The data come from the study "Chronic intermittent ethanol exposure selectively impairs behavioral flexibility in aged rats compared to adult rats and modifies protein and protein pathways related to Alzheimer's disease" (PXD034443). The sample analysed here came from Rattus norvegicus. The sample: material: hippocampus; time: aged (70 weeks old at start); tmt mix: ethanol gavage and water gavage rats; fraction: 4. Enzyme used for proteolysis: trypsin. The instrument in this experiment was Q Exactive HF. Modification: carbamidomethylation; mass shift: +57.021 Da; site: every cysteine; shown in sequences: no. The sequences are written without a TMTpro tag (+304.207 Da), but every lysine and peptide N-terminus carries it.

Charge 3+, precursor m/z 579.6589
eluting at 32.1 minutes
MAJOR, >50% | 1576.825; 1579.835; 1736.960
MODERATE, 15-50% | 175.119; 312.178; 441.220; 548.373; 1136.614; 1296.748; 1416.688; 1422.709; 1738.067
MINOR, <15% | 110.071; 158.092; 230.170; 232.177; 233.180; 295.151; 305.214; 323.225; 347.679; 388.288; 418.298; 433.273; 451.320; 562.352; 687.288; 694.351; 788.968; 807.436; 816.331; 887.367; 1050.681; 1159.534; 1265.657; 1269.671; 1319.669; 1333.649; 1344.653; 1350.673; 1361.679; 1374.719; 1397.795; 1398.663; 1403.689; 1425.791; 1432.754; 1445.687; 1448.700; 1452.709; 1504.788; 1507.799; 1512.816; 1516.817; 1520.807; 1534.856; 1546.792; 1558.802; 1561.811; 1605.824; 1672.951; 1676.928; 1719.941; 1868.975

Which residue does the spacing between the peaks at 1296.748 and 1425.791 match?
The distance between the peaks is 129.043, which fits the residue mass of glutamate (E), 129.043.

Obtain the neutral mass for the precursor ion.
Neutral mass = 3 × (m/z − 1.00728) = 1735.955 Da.

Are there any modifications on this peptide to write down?
No.

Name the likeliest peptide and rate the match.
LKAEMDEHR (confidence 99%)

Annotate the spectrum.
H immonium (110.071), y1-NH3 (158.092), y1 (175.119), y2-NH3 (295.151), whole tag (305.214), y2 (312.178), b1 (418.298), y3 (441.220), y5 (687.288), y6 (816.331), y7 (887.367), b4 (1050.681), b6 (1296.748), y8 (1319.669), a7 (1397.795), b7 (1425.791), prec (1736.960)

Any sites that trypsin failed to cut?
1, after K2.